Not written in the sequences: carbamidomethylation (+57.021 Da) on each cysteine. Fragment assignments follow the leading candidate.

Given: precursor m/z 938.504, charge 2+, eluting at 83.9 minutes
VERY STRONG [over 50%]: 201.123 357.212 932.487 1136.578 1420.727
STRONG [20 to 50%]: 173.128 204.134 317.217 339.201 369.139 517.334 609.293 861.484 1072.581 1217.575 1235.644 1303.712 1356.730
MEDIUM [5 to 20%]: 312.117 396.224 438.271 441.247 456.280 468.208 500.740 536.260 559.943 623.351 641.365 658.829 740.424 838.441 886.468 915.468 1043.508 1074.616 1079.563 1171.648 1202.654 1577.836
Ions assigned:
mz,ion
204.13,y(2) +GK
317.22,y(3) +L
517.33,y(5) +SI
861.48,y(8) +CAI
1079.56,y(10) +M[Oxidation]A
1136.58,y(11) +G
1235.64,y(12) +V
1420.73,y(14) +GQ
838.44,y(17)^2 +VGV
201.12,b(2) +TV
357.21,b(4) +VG
456.28,b(5) +V
641.37,b(7) +GQ
740.42,b(8) +V
1072.58,y(11)-CH4SO
1171.65,y(12)-CH4SO
1356.73,y(14)-CH4SO
339.20,b(4)-H2O
438.27,b(5)-H2O
623.35,b(7)-H2O
173.13,a(2)
Suggested sequence: TVVGVGQVGM[Oxidation]ACAISILGK
How sure: 99%
PTMs: oxidation on M10; Monoisotopic mass: 1874.9958 Da; Explained intensity: 64%; Bonds covered: 10 of 18; From protein: L-lactate dehydrogenase B chain (LDHB, P07195); Organism: Homo sapiens; Observed mass: 1874.993 Da; Stretches of unproven order: T1-V2, V3-G4, G6-Q7, M10-A11, C12-I14, S15-I16, G18-K19

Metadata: The sample originates from Homo sapiens. Recorded for this sample: strain: NB4; material: cells; medium: RPMI-1640; method: label-free nanoLC-MS/MS, Q Exactive, Top10 HCD. Fragmentation used: HCD.